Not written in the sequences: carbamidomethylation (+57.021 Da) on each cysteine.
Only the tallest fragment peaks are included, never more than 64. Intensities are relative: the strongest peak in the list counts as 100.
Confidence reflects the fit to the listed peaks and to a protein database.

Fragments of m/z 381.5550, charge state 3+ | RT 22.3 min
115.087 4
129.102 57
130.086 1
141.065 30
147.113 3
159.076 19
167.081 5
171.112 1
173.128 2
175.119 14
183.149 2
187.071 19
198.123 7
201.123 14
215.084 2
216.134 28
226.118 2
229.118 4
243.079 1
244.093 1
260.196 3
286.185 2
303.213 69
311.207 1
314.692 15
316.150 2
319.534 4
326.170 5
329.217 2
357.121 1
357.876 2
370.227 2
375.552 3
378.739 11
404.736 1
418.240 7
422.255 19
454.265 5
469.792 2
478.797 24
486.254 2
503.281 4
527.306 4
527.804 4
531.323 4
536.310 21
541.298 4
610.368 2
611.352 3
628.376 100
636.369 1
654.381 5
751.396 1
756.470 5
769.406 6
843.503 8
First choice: ADLSKPIDKR - 0.99
PTMs: none | Chemical formula: C49H87N15O16 | Error: -2.1 ppm | Intensity explained: 76% | Bonds covered: 9 of 9 | Precursor neutral mass: 1141.643 Da | Order not fixed by the main ion series: none
Assignments: a2 = 159.076, internal LS-CO = 173.128, y1 = 175.119, b2 = 187.071, internal SK-H2O = 198.123, internal LS = 201.123, internal SK = 216.134, internal DL = 229.118, y2-NH3 = 286.185, y2 = 303.213, internal LSK-H2O = 311.207, y5++ = 314.692, internal DLS = 316.150, y8+++ = 319.534, internal PID = 326.170, internal LSK = 329.217, y9+++ = 357.876, y6-NH3++ = 370.227, precursor-H2O+++ = 375.552, y6++ = 378.739, y3 = 418.240, y7++ = 422.255, internal KPID = 454.265, y8-H2O++ = 469.792, y8++ = 478.797, y9-H2O++ = 527.306, y9-H2O++ isotope = 527.804, y4 = 531.323, y9++ = 536.310, y5-H2O = 610.368, y5-NH3 = 611.352, y5 = 628.376, y6 = 756.470, y7 = 843.503

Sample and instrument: Taxonomy: Homo sapiens. The fragments were produced by HCD.